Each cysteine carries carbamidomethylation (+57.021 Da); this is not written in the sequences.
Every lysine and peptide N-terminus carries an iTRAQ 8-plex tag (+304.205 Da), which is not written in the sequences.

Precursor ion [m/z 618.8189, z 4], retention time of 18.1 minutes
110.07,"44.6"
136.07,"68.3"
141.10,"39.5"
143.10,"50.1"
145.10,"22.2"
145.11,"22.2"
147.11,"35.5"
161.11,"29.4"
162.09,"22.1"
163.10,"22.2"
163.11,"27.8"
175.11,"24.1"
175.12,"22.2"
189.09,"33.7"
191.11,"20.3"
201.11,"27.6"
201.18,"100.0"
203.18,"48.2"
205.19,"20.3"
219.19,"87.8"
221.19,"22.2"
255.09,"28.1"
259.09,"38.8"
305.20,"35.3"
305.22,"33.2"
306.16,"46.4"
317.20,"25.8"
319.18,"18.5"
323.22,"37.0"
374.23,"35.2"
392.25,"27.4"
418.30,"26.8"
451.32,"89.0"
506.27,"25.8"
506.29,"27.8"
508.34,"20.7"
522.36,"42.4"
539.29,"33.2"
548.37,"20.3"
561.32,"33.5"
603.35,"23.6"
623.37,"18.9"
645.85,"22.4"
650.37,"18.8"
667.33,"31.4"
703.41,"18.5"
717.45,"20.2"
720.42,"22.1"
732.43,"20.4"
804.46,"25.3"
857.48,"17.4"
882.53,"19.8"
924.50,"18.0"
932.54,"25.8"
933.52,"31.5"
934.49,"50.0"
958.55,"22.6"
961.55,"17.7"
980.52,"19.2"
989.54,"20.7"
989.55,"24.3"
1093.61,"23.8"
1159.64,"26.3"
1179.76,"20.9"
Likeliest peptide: SM[Oxidation]QVDTSIMGLSHQDAK [confident]
Mods: oxidation on M2 | Precursor error: -5.8 ppm | Share of listed intensity explained: 18% | Bond coverage: 8 of 16 | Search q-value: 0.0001 | Neutral mass: 2471.246 Da
Peak annotations:
mz,ion
451.32,y1
110.07,imm. H
522.36,y2
539.29,b2
667.33,b3
392.25,b1
1159.64,y8
603.35,b3-CH4SO
645.85,y9(2+)
989.54,y6

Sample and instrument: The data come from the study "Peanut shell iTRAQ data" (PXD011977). The sample material stems from Arachis hypogaea. Recorded for this sample: run type: fraction series; material: shell; extract: high-pH reversed-phase peptide fraction; itraq channels: mixed treatment conditions. Protease: trypsin. Mass spectrometer used: TripleTOF 5600.